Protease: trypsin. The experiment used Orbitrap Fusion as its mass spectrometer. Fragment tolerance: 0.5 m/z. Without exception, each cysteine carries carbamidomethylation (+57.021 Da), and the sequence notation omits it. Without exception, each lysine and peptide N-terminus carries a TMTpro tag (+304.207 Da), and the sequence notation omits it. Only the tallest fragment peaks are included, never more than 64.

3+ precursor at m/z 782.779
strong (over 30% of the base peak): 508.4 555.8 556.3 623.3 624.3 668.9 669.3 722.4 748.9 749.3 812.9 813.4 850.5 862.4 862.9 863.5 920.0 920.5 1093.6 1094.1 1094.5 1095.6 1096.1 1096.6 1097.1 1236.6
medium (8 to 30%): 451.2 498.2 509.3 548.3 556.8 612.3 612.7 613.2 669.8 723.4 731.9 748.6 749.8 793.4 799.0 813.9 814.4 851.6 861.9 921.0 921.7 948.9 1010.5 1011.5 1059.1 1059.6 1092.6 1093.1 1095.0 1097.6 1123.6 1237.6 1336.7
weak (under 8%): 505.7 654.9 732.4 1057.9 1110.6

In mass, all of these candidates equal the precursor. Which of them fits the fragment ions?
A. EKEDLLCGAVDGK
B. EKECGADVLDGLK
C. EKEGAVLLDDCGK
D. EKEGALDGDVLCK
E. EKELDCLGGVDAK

Candidate A. Matched b and y ions by option: 21 for A, 5 for B, 9 for C, 8 for D and 8 for E.

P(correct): 99%
Peak assignments: 623.3 (y3+), 555.8 (b4++), 920.0 (b11++), 812.9 (b9++), 508.4 (y2+), 748.9 (b7++), 862.4 (b10++), 722.4 (y4+), 668.9 (b6++), 850.5 (y6+), 624.3 (y3+ isotope), 1236.6 (y9+), 1010.5 (y7+), 1237.6 (y9+ isotope), 723.4 (y4+ isotope), 612.3 (b5++), 509.3 (y2+ isotope), 1011.5 (y7+ isotope), 851.6 (y6+ isotope), 1123.6 (y8+), 793.4 (y5+), 1336.7 (b6+), 451.2 (y1+), 498.2 (b3++), 1092.6 (b4-H2O+), 1110.6 (b4+), 505.7 (y7++)